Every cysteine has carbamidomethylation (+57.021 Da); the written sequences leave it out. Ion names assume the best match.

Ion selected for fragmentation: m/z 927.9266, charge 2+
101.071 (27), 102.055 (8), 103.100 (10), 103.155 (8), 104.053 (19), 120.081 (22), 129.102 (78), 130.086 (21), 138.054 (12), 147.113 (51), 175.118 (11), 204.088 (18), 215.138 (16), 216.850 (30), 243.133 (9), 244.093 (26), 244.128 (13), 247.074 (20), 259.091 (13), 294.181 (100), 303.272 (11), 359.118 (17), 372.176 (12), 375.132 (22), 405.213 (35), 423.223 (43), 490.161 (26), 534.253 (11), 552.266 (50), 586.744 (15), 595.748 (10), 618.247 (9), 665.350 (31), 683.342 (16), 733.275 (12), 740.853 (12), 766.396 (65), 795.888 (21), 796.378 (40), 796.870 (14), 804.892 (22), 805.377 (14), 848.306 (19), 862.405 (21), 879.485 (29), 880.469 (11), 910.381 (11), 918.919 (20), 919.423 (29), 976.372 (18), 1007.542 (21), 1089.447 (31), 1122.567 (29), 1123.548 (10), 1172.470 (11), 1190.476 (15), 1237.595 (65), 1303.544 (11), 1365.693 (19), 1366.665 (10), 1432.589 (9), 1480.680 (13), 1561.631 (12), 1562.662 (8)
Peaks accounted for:
294.181 → y2
129.102 → y1-H2O
1237.595 → y10
766.396 → y6
147.113 → y1
552.266 → y4
423.223 → y3
796.378 → y13-NH3++
405.213 → y3-H2O
665.350 → y5
1089.447 → b9
919.423 → p-H2O++ iso1
1122.567 → y9
879.485 → y7
101.071 → Imm-Q
244.093 → int DQ
490.161 → b4
804.892 → y13++
120.081 → Imm-F
375.132 → b3
130.086 → y1-NH3
1007.542 → y8
862.405 → y14++
795.888 → y13-H2O++
247.074 → b2
918.919 → p-H2O++
848.306 → b7
104.053 → Imm-M
1365.693 → y11
976.372 → b8
359.118 → int DQD
683.342 → y11++
215.138 → int IT
586.744 → b10-H2O++
259.091 → int EE
244.128 → int DK
733.275 → b6
740.853 → y12++
372.176 → int LEE
534.253 → y4-H2O
595.748 → b10++
243.133 → int LE
618.247 → b5
102.055 → Imm-E
Match: MDQDKDDQITLEEFK (confidence 99%)
Formula: C78H123N19O31S
Theoretical neutral mass: 1853.8353 Da
Intensity explained: 83%
Bonds covered: 14 of 14
Source protein: Hippocalcin-like protein 4 (HPCAL4, Q9UM19)
Observed mass: 1853.839 Da
Stretches of unproven order: none

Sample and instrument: Organism: Homo sapiens. The digest was prepared with trypsin. Note that the data were acquired on Q Exactive HF with HCD fragmentation.